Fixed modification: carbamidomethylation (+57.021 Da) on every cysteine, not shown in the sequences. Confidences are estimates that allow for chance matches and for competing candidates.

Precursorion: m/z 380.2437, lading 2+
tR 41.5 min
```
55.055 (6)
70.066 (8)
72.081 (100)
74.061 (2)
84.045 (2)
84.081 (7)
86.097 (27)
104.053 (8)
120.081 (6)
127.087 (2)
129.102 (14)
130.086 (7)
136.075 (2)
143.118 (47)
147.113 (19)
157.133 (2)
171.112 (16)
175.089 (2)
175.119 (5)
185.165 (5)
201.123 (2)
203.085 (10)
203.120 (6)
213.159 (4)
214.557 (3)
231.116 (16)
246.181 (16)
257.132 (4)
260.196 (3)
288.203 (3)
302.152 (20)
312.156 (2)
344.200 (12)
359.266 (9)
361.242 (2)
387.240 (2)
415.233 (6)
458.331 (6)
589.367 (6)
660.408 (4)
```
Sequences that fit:
- VAMVIVK: 99%
Monoisotopic mass: 758.4724 Da | Precursor error: +0.5 ppm | Share of listed intensity explained: 87% | Taxon: Dreissena polymorpha | Neutral mass: 758.473 Da | Order taken from the database: none
Fragment annotation: 72.081 = V immonium; 143.118 = a2; 86.097 = L/I immonium; 302.152 = b3; 147.113 = y1; 246.181 = y2; 171.112 = b2; 231.116 = int(MV); 129.102 = y1-18; 344.200 = int(MVI); 203.085 = int(AM); 359.266 = y3; 104.053 = M immonium; 130.086 = y1-17; 84.081 = K-17 immonium; 589.367 = y5; 203.120 = int(MV-28); 415.233 = int(AMVI); 458.331 = y4; 185.165 = int(VI-28); 660.408 = y6; 213.159 = int(VI); 175.089 = int(AM-28)

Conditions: Taxon: Dreissena polymorpha. Proteolysis was carried out with trypsin. Run on Q Exactive HF.